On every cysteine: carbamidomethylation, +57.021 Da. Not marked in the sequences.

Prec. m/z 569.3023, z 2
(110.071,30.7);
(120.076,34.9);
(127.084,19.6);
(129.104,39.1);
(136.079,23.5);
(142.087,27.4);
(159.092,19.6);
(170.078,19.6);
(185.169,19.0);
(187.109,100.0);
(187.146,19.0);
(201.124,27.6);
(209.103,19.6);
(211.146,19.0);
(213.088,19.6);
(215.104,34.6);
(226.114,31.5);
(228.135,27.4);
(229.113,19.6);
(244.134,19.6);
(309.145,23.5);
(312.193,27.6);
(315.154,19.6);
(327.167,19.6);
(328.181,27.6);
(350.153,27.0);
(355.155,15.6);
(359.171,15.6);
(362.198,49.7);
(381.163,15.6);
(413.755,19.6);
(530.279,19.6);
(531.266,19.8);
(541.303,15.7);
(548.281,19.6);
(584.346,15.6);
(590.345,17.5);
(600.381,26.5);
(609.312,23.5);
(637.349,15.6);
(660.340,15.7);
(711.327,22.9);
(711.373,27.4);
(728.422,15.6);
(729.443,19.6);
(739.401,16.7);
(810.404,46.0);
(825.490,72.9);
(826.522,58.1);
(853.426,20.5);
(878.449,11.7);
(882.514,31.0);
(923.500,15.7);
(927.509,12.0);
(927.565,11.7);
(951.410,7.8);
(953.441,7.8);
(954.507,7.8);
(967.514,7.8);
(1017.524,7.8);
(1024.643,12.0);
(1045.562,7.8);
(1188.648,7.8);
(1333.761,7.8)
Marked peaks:
159.092: imm W
187.109: a2
215.104: b2
328.181: b3
362.198: y3
530.279: y4-H2O
531.266: y4-NH3
548.281: y4
711.327: y5
810.404: y6
923.500: y7
Proposed peptide: DVLVYWTNK, 95%
Modified residues: none | Formula: C54H80N12O15 | Calculated monoisotopic mass: 1136.5866 Da | Error: +3.0 ppm | Share of listed intensity explained: 25% | From protein: Ig-like domain-containing protein (A0A5F9DEL1) | Location: 36-44 | Organism: Oryctolagus cuniculus | Neutral mass: 1136.590 Da | Order not fixed by the main ion series: D1-V2, T7-K9

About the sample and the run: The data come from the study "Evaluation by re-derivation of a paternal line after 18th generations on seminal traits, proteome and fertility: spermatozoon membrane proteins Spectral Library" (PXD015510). Taxon: Oryctolagus cuniculus cuniculus. The study asks whether 18 generations of selection for daily growth in a paternal rabbit line changed seminal traits, seminal plasma and sperm proteome, and fertility, comparing two groups re-derived from vitrified embryos. This dataset is the spectral library for spermatozoon membrane proteins, built from a pool of all membrane samples. Recorded for this sample: strain: paternal line R; material: spermatozoa. The proteins underwent trypsin digestion. For these measurements the instrument was TripleTOF 5600.